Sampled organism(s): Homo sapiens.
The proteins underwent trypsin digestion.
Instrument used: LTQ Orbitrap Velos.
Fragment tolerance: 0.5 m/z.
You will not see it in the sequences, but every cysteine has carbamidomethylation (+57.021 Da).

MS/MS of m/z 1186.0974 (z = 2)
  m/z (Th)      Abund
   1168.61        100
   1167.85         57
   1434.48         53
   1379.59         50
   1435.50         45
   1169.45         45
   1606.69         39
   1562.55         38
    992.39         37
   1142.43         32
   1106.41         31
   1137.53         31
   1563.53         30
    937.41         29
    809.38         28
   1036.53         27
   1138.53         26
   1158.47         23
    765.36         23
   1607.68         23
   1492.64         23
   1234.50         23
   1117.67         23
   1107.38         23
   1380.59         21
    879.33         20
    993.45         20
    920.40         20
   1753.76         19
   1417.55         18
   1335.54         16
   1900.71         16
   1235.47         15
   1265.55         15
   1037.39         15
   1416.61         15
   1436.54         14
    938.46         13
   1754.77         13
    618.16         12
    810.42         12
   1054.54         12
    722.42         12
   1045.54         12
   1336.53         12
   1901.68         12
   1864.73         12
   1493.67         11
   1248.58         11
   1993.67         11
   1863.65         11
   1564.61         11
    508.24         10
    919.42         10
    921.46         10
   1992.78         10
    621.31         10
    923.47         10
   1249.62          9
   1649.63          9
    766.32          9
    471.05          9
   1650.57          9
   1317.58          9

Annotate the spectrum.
{"508.24": "y4+", "621.31": "y5+", "722.42": "y6+", "809.38": "y7+", "937.41": "y8+", "1036.53": "y9+", "1137.53": "y10+", "1265.55": "y11+", "1379.59": "y12+", "1492.64": "y13+", "1606.69": "y14+", "1753.76": "y15+", "1117.67": "y19++", "471.05": "b4+", "618.16": "b5+", "765.36": "b6+", "879.33": "b7+", "992.39": "b8+", "1106.41": "b9+", "1234.50": "b10+", "1335.54": "b11+", "1434.48": "b12+", "1562.55": "b13+", "1649.63": "b14+", "1992.78": "b17+", "1054.54": "b18++", "919.42": "y8-H2O+", "920.40": "y8-NH3+", "1248.58": "y11-NH3+", "1317.58": "b11-H2O+", "1416.61": "b12-H2O+", "1417.55": "b12-NH3+", "766.32": "b6+ iso1", "810.42": "y7+ iso1", "921.46": "y8-NH3+ iso1", "938.46": "y8+ iso1", "993.45": "b8+ iso1", "1037.39": "y9+ iso1", "1107.38": "b9+ iso1", "1138.53": "y10+ iso1", "1235.47": "b10+ iso1", "1249.62": "y11-NH3+ iso1", "1336.53": "b11+ iso1", "1380.59": "y12+ iso1", "1435.50": "b12+ iso1", "1493.67": "y13+ iso1", "1563.53": "b13+ iso1", "1607.68": "y14+ iso1", "1650.57": "b14+ iso1", "1754.77": "y15+ iso1", "1993.67": "b17+ iso1"}

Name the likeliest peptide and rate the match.
HFGEFFNLNQTVQSTIEDIK[Label:2H(4)] (99%)

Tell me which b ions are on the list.
b4, b5, b6, b7, b8, b9, b10, b11, b12, b13, b14, b17 and b18.